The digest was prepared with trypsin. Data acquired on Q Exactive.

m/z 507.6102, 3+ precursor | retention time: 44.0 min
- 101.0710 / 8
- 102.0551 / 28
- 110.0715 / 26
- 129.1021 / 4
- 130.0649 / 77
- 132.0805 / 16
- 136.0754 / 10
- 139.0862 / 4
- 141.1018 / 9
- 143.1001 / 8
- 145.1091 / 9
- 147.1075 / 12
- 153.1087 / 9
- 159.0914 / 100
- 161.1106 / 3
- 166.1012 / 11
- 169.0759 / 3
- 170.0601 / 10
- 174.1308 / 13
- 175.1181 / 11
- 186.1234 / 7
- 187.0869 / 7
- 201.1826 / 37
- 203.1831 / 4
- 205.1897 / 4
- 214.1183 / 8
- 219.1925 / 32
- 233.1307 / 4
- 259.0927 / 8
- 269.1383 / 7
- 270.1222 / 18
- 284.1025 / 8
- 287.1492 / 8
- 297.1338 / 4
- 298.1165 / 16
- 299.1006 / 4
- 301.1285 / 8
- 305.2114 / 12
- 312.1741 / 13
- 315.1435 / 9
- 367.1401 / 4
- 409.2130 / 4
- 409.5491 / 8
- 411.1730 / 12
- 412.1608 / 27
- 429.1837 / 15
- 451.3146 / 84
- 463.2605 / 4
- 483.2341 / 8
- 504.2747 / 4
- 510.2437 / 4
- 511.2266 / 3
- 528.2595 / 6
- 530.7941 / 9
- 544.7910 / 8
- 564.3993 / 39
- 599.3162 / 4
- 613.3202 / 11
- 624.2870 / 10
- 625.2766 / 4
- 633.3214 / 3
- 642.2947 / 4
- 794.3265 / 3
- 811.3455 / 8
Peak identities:
- y1 +K(+304.21), 451.3146
- y2 +I, 564.3993
- b2 +QW, 315.1435
- b3 +N, 429.1837
- b5 +VN, 642.2947
- b2-18, 297.1338
- b2-17, 298.1165
- b3-18, 411.1730
- b3-17, 412.1608
- b4-18, 510.2437
- b4-17, 511.2266
- b5-18, 624.2870
- b6-17, 811.3455
- a1, 101.0710
- a2, 287.1492
- int. NV-28, 186.1234
- int. NV, 214.1183
- int. WN, 301.1285
- imm E, 102.0551
- imm W, 159.0914
- whole tag, 305.2114
Possible identities:
1. QWNVNWEIK(+304.21) (high)
Modifications: an iTRAQ 8-plex tag on K9; Theoretical neutral mass: 1519.8090 Da; Share of listed intensity explained: 47%